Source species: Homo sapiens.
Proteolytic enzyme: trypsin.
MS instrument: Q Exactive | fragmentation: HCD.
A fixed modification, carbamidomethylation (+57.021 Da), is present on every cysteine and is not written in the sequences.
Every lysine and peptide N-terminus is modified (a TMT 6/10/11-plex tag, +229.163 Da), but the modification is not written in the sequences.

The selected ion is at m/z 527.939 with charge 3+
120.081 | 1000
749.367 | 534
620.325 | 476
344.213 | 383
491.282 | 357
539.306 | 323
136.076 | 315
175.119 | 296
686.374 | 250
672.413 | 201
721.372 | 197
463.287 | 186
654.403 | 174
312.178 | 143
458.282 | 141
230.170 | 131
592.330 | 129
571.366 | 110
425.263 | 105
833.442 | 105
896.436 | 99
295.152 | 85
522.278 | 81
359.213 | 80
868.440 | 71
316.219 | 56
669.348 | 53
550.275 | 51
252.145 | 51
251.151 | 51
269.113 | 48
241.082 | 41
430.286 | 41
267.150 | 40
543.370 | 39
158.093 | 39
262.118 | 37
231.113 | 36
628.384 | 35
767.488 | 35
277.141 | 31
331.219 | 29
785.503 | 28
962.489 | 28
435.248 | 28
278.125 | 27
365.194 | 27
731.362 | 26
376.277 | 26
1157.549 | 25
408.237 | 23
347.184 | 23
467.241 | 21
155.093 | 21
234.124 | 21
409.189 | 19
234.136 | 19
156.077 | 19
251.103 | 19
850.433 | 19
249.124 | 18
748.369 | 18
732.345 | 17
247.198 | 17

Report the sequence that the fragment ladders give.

Converting the precursor at m/z 527.939 (3+) to neutral mass gives 1580.795 Da.

Reading from the C-terminal end, the y series starts at water plus a proton (19.018):
y1 175.119: +156.101 = R
y2 312.178: +137.059 = H
y3 425.263: +113.085 = L/I
y4 539.306: +114.043 = N
y5 686.374: +147.068 = F
y6 833.442: +147.068 = F
y7 962.489: +129.047 = E
From the last y ion to the whole peptide (MH+): 619.31 = unidentified residues

Take a proton (1.007) as the start and read the b series from the N-terminus:
b1 344.213: +343.206 = N with the terminal +229.16
b2 491.282: +147.069 = F
b3 620.325: +129.043 = E
b4 749.367: +129.042 = E
b5 896.436: +147.069 = F
b7 1157.549: +261.113 = a gap (could be F + N, in either order)
Subtract the last b ion from the whole peptide (MH+, less water): 406.24 = unidentified residues

So the match is NFEEFFNLHR, and its mass works out to 1580.794 Da. The ladders do not distinguish L from I.

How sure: 99%
Fragment assignments: y1 = 175.119 | y2 = 312.178 | y3 = 425.263 | y4 = 539.306 | y5 = 686.374 | y6 = 833.442 | y7 = 962.489 | b1 = 344.213 | b2 = 491.282 | b3 = 620.325 | b4 = 749.367 | b5 = 896.436 | b7 = 1157.549 | y1-NH3 = 158.093 | y2-NH3 = 295.152 | y3-NH3 = 408.237 | y4-NH3 = 522.278 | y5-NH3 = 669.348 | b4-H2O = 731.362 | b4-NH3 = 732.345 | a1 = 316.219 | a2 = 463.287 | a3 = 592.330 | a4 = 721.372 | a5 = 868.440 | int. FN-CO = 234.124 | int. LH = 251.151 | int. FN = 262.118 | int. NLH = 365.194 | int. FFN = 409.189 | Imm-F = 120.081 | tag ion = 230.170